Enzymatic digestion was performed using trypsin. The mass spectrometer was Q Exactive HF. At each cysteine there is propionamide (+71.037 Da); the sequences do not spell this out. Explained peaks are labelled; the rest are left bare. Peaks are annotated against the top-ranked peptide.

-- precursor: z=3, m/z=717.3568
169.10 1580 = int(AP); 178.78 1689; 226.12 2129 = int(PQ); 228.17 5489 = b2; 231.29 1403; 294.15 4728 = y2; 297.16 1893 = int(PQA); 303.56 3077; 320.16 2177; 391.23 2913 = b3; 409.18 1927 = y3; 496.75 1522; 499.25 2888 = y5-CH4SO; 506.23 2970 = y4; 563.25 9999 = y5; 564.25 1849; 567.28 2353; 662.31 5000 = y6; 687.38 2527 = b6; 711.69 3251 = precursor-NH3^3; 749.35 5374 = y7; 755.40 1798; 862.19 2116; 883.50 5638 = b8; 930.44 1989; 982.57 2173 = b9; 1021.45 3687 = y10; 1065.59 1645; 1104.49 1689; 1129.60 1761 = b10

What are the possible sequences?
VKYPQAPVVM[+15.9949]GNTSVGPDM[+15.9949]K, very strong

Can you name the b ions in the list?
b2, b3, b6, b8, b9 and b10.

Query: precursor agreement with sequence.
Theory gives m/z 717.3589; the error is then -2.9 ppm.

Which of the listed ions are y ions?
y2, y3, y4, y5, y6, y7 and y10.

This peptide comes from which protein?
Aldehyde oxidase 1 (AOX1, P48034), residues 257 to 276 (shared; other genes: 1).